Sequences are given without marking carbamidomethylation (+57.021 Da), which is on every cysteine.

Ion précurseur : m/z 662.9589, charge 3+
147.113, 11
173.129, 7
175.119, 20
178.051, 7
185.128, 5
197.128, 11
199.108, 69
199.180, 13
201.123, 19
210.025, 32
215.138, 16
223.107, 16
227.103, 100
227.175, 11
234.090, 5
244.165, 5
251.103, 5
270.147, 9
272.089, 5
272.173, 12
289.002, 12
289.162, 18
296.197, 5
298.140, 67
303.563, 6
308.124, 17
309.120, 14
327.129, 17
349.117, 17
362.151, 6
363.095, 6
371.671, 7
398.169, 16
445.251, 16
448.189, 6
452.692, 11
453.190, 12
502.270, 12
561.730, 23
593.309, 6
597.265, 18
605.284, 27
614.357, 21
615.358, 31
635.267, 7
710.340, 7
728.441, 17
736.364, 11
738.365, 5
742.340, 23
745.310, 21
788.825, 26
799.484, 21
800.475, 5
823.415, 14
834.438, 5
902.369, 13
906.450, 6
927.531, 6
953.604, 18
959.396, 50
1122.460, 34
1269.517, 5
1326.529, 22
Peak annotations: LS-CO internal = 173.129; y1 = 175.119; AL internal = 185.128; a2 = 199.108; LS internal = 201.123; SY-CO internal = 223.107; b2 = 227.103; SY internal = 251.103; a3 = 270.147; y3 = 289.162; b3 = 298.140; SYG internal = 308.124; y7++ = 371.671; y5 = 445.251; y10++ = 561.730; y6 = 605.284; y11++ = 635.267; y7 = 742.340; y13++ = 745.310; y14++ = 788.825; y8 = 902.369; y9 = 959.396; y10 = 1122.460; y11 = 1269.517; y12 = 1326.529
Plausible peptides:
1. [Delta:H(2)C(2)]-EAALSYGFYGCHCGVGGR [90%]
Precursor error: +1.8 ppm
Explained intensity: 58%
Backbone bonds with an ion: 14 of 17
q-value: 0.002
Source protein: Phospholipase A2, membrane associated (PLA2G2A, P14555)
Organism: Homo sapiens
Precursor neutral mass: 1985.855 Da

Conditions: Source species: Homo sapiens. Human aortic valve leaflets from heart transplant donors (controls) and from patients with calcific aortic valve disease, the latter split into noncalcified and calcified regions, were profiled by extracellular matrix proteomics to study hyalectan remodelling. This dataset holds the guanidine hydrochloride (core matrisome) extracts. Experimental condition: material: aortic valve leaflet; extract: 4 M guanidine hydrochloride extract (core matrisome), deglycosylated. The peptides result from digestion with trypsin. MS instrument: Q Exactive HF | fragmentation: HCD.